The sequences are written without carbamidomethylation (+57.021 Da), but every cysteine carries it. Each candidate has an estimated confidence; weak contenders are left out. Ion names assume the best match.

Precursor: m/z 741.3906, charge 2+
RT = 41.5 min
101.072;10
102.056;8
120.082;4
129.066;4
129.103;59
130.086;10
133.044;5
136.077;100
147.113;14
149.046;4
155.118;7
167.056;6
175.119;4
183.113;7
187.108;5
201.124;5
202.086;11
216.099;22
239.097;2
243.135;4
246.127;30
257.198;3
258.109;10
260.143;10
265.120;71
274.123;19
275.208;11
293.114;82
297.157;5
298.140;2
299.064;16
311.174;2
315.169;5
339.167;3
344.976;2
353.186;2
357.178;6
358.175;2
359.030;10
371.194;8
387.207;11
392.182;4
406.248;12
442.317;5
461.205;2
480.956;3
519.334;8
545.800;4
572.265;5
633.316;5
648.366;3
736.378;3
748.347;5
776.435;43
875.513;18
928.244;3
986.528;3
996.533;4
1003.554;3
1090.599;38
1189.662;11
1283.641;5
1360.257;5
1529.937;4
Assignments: y1+ at 147.113, y2+ at 275.208, y3+ at 406.248, y4+ at 519.334, y5+ at 648.366, y7+ at 776.435, y8+ at 875.513, y9+ at 1003.554, y10+ at 1090.599, y10++ at 545.800, y11+ at 1189.662, b2+ at 293.114, b3+ at 392.182, y1-H2O+ at 129.103, y1-NH3+ at 130.086, y2-H2O+ at 257.198, y9-NH3+ at 986.528, b4-H2O+ at 461.205, a2+ at 265.120, int(GA) at 129.066, int(VS) at 187.108, int(SQ) at 216.099, int(EI) at 243.135, int(GAE) at 258.109, int(MK) at 260.143, int(VSQ-H2O) at 297.157, int(VSQ) at 315.169, int(VGAE) at 357.178, int(GAEI) at 371.194, imm(Q) at 101.072, imm(E) at 102.056, imm(Y) at 136.077
Suggested sequence: YEVSQVGAEIMKK 0.99
Molecular formula: C65H108N16O21S
Monoisotopic mass: 1480.7596 Da
Explained intensity: 75%
Bonds covered: 10 of 12
Precursor neutral mass: 1480.767 Da
Order taken from the database: Y1-E2, G7-A8

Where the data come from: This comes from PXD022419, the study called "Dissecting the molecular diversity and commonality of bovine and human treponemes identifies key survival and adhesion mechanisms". Proteolytic enzyme: trypsin. Tandem mass spectra were obtained on Q Exactive.